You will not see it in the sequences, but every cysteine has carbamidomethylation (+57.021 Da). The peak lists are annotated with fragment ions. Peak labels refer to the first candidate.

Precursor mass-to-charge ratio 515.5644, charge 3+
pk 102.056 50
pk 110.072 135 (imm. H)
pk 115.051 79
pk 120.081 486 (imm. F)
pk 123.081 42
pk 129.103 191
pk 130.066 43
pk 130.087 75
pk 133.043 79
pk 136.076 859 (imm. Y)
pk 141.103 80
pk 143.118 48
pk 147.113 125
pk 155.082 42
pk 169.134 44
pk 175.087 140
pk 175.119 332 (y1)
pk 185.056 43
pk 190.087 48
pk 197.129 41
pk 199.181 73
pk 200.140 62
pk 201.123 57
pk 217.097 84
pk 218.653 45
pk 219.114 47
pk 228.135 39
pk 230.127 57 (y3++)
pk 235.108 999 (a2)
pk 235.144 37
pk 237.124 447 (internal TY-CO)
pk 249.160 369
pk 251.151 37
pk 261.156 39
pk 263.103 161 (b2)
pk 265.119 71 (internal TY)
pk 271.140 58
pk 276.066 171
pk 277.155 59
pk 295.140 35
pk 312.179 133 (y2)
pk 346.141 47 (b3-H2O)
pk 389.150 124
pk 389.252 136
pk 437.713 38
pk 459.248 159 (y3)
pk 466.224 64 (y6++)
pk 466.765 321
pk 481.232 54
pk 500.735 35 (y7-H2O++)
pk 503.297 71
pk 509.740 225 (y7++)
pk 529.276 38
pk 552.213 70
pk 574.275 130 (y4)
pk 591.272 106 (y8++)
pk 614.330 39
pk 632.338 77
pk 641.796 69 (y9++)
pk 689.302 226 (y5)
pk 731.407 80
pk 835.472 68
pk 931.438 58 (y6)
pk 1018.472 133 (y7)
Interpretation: DFTYSK[GG]DDFHR, probability 0.99
Modified residues: a diglycine remnant of ubiquitin on K6 | Molecular formula: C68H93N19O23 | Calculated mass: 1543.6692 Da | Precursor error: +1.4 ppm | Bonds covered: 9 of 10 | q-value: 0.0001 | From protein: Oxysterols receptor LXR-beta (NR1H2, P55055) | Residues: 331-341 | Species: Homo sapiens | Residues the ladder does not order: D1-F2

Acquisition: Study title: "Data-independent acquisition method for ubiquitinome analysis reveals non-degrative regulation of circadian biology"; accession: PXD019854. Species: Homo sapiens. The sample: strain: U2OS; material: cells; treatment: MG132 (proteasome inhibitor); dose: 10 µM; time: 4 h; medium: DMEM with 10% fetal bovine serum; extract: diGly (K-ε-GG) antibody enrichment; fraction: pool P1. Protein digestion was performed with trypsin. Instrument used: Q Exactive. Fragmentation used: HCD.